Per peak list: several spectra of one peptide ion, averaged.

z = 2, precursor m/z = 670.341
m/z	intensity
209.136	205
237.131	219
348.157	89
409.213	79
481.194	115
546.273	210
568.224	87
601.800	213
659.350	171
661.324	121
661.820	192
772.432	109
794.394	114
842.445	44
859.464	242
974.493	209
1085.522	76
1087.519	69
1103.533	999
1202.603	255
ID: HVEDSLLHSFR
Reliability: secure, 99%
Formula: C59H90N18O18; Share of listed intensity explained: 98%; Residues whose order the peaks leave open: S9-R11
Ion assignments:
  409.213 y3
  546.273 y4
  659.350 y5
  772.432 y6
  859.464 y7
  974.493 y8
  1103.533 y9
  1202.603 y10
  601.800 y10^2
  237.131 b2
  481.194 b4
  568.224 b5
  794.394 b7
  842.445 y7-NH3
  1085.522 y9-H2O
  348.157 b3-H2O
  209.136 a2
  661.324 p-H2O^2
  661.820 p-NH3^2

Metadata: Taxon: Zea mays. How were the ions fragmented? By CID.